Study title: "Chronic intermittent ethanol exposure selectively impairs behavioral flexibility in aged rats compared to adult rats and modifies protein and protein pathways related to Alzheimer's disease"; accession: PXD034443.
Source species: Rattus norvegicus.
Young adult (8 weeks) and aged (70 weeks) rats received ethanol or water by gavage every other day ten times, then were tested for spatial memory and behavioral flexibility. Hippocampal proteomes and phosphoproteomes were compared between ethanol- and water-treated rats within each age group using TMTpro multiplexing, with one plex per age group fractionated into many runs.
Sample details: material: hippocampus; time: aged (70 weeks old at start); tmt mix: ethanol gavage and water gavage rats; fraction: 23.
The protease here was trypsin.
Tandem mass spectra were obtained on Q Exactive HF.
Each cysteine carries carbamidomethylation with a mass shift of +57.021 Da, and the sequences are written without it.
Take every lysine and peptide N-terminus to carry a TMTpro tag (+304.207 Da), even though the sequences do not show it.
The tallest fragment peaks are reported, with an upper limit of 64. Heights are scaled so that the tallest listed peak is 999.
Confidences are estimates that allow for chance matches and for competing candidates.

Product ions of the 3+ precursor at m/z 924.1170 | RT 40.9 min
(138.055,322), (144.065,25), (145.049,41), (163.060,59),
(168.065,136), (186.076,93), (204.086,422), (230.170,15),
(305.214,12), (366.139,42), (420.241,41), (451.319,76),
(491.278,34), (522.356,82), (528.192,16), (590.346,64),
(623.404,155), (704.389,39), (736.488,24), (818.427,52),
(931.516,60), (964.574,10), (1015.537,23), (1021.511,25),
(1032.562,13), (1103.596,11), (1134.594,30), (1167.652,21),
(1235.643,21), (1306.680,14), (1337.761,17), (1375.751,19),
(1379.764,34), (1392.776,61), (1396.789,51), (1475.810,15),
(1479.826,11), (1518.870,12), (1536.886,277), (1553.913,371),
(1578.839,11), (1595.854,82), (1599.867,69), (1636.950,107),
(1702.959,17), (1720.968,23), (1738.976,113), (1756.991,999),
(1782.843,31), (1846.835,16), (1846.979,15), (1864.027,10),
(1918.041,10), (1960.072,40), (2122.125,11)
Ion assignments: 451.32 [y1], 522.36 [y2], 623.40 [y3], 736.49 [y4], 964.57 [y6], 420.24 [b1], 491.28 [b2], 590.35 [b3], 704.39 [b4], 818.43 [b5], 931.52 [b6], 1032.56 [b7], 1103.60 [b8], 1015.54 [b7-NH3], 138.06 [HexNAc fragment], 144.07 [HexNAc fragment], 168.07 [HexNAc-2H2O], 186.08 [HexNAc-H2O], 204.09 [HexNAc], 366.14 [HexHexNAc], 528.19 [Hex2HexNAc], 1553.91 [Y0], 1756.99 [Y1], 1960.07 [Y2], 2122.13 [Y3], 305.21 [intact tag]
Putative IDs:
- DAVNN[+1216.4229]ITAK: fairly confident, 90%
Elemental formula: C101[13C]14H194N16[15N]4O56
Intensity explained: 72%
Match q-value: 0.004
Species: Rattus norvegicus
Order not shown by the fragments: none